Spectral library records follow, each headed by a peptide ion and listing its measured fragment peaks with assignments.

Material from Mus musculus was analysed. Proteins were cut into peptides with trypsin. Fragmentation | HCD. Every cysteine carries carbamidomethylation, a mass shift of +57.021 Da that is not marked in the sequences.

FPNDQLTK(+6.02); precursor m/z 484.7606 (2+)
110.072 37
116.983 19
120.081 71 imm. F
129.102 12
135.122 42 y1-H2O
136.076 8
136.106 11 y1-NH3
146.009 7
153.133 14 y1
171.076 5
174.004 7
175.119 12
178.061 37
182.081 7
212.103 6
217.134 8 a2
221.103 5
254.180 10 y2
269.113 5
279.133 6
283.068 13
288.203 6
300.201 8
305.572 5
311.063 20
327.129 6 internal PND
329.188 5
358.135 6 internal NDQ
402.713 8 y7-NH3²⁺
411.226 61 y7²⁺
455.188 7 internal PNDQ
495.323 5 y4
544.320 8
610.349 9 y5
640.340 5
657.367 100
724.392 28 y6
794.425 5
821.445 19 y7
851.446 8
Estimated confidence: firm, 99%

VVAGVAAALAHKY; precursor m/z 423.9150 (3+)
110.072 24 imm. H
120.081 19
129.102 36
135.123 14
136.076 11 imm. Y
143.118 12
147.113 7
157.134 23
166.061 12
171.113 10
171.149 71 a2
183.113 9
185.129 8
199.144 19 b2
200.139 9
209.104 7
228.134 34 internal VAG
234.124 12
247.111 100
251.150 47
266.161 16
299.172 8 internal AGVA
301.130 9
305.567 7
310.176 13 y2
414.214 21
419.240 7
447.235 15 y3
483.235 24
501.246 11 y4-NH3
518.272 10 y4
535.299 7
572.320 8
582.304 22
600.314 12
631.356 8 y5
664.439 10
702.393 12 y6
773.431 14 y7
844.468 16 y8
Estimated confidence: firm, 99%

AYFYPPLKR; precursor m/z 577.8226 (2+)
104.053 12
110.072 35
120.081 51 imm. F
135.123 11
136.076 53 imm. Y
155.082 10
159.113 14
171.113 21
173.129 10
175.119 30 y1
207.113 48 a2
219.149 11
226.119 9
235.108 52 b2
267.109 13
277.164 12
283.144 23
288.203 20
305.706 34 y5²⁺
337.154 11
376.656 12
382.176 17 b3
416.263 13
427.179 9
513.352 18 y4
543.956 9
544.291 10
545.306 27
553.321 33
572.835 12
610.404 100 y5
666.405 35
676.344 14
677.347 18
765.473 22
766.905 21
773.467 31 y6
878.558 21
920.537 32 y7
1007.602 20
Estimated confidence: firm, 99%